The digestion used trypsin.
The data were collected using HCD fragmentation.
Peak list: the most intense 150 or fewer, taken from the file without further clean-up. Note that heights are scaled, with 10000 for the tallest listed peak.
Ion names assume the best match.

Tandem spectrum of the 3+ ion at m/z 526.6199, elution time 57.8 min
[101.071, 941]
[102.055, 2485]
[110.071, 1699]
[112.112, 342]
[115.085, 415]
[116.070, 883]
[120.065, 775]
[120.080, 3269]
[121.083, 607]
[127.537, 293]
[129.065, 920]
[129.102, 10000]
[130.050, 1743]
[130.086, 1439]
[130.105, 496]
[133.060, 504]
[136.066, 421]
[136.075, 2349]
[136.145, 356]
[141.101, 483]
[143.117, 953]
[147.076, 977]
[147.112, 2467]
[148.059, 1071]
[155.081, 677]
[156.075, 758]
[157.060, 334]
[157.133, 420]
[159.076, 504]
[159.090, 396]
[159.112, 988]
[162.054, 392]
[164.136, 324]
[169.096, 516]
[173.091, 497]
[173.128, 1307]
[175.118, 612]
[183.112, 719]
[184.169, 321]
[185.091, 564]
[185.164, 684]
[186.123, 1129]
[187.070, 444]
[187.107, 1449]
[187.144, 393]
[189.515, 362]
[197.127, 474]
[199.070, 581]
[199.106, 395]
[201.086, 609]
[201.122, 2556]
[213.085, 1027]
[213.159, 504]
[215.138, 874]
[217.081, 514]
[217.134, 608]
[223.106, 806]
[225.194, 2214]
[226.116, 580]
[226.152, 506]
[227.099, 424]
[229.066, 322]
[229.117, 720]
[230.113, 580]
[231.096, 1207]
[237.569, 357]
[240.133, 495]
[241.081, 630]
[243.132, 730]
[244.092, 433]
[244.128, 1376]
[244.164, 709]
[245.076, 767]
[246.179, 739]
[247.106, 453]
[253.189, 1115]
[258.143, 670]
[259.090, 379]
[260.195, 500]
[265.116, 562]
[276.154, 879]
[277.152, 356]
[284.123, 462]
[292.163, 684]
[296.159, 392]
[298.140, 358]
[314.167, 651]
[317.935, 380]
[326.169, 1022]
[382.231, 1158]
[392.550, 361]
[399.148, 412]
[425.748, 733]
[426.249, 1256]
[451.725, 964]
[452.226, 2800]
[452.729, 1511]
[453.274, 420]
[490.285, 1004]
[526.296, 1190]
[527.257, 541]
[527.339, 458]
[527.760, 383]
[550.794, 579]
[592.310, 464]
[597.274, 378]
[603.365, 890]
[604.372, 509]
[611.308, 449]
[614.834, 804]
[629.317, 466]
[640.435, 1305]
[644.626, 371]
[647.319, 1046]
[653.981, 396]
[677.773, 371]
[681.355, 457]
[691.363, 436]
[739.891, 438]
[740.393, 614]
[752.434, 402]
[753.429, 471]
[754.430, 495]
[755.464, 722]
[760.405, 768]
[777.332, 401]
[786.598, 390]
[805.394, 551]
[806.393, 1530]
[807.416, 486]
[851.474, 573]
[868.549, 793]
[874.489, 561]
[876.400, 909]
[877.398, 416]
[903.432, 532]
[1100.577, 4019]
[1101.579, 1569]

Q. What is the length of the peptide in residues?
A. 14 residues.

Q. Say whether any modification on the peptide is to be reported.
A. No reportable modification.

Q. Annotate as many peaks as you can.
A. 102.055 = imm E | 129.102 = y1-H2O | 130.086 = y1-NH3 | 130.105 = y1-H2O iso1 | 136.075 = imm Y | 147.112 = y1 | 159.112 = a2 | 169.096 = b2-H2O | 187.107 = b2 | 258.143 = y2-H2O | 276.154 = y2 | 490.285 = y4 | 550.794 = y10^2 | 603.365 = y5 | 604.372 = y5 iso1 | 614.834 = y11^2 | 739.891 = y13^2 | 740.393 = y13^2 iso1 | 874.489 = y8 | 876.400 = b8 | 877.398 = b8 iso1 | 1100.577 = y10 | 1101.579 = y10 iso1

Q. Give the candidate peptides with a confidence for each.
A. {"VSYKPEGDVLTIEK": 0.99}

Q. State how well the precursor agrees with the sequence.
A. The m/z calculates to 526.6189, so the error is +1.9 ppm.

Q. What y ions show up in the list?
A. y1, y2, y4, y5, y8, y10, y11 and y13.

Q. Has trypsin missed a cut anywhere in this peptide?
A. Zero missed sites.

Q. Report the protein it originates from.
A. Thiamine-binding protein (GXM18_06585, A0ABX6J8Q8), residues 78 to 91.